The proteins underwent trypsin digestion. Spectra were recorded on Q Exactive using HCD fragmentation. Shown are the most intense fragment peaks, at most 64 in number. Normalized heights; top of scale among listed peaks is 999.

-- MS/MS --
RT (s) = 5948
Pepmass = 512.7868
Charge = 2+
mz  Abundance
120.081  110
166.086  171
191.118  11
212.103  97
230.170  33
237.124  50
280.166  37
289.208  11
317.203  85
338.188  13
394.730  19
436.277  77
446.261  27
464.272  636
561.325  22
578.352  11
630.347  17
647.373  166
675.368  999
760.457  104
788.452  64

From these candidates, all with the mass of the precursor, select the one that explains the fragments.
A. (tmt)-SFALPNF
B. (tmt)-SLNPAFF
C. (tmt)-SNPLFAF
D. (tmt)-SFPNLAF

D

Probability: 0.99
Annotation:
120.081: imm F
166.086: y1
212.103: internal-PN
230.170: intact tag
237.124: y2
289.208: a1
317.203: b1
436.277: a2
446.261: b2-H2O
464.272: b2
561.325: b3
647.373: a4
675.368: b4
760.457: a5
788.452: b5